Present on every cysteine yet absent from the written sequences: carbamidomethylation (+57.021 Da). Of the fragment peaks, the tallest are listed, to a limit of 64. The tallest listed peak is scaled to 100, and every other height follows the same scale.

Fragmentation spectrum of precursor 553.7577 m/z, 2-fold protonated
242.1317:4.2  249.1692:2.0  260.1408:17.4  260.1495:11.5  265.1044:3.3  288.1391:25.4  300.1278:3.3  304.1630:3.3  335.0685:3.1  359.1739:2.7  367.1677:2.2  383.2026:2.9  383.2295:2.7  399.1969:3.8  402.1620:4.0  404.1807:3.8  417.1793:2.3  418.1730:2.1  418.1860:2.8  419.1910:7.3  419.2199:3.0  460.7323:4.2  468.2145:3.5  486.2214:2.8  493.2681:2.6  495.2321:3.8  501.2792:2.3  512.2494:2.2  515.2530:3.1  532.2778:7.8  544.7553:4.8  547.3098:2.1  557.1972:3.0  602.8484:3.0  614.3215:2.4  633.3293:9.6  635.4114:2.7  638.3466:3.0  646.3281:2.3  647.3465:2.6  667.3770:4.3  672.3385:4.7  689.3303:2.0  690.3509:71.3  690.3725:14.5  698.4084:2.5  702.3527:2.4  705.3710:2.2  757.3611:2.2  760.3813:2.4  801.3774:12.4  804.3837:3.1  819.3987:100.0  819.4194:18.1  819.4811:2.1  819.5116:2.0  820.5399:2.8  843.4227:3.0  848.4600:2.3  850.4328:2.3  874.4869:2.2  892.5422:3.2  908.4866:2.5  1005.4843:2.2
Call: TWEGTIEDR
Confidence: 99%
Modifications: none
Elemental formula: C47H71N13O18
Error: -2.8 ppm
Intensity explained: 61%
Bond coverage: 6 of 8
Precursor neutral mass: 1105.501 Da
Matched peaks: 260.1408 a2, 288.1391 b2, 402.1620 y3-NH3, 417.1793 b3, 419.1910 y3, 515.2530 y4-NH3, 532.2778 y4, 544.7553 precursor-H2O^2, 633.3293 y5, 672.3385 y6-H2O, 690.3509 y6, 801.3774 y7-H2O, 819.3987 y7, 1005.4843 y8

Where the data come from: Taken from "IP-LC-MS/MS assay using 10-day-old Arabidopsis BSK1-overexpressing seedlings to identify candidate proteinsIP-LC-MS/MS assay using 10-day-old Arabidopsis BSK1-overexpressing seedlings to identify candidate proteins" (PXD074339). Sample: Arabidopsis thaliana. Recorded for this sample: material: seedlings; time: 10 days; extract: anti-GFP immunoprecipitation. The proteins underwent trypsin digestion. Fragmentation was carried out by CID, with timsTOF Pro as the instrument.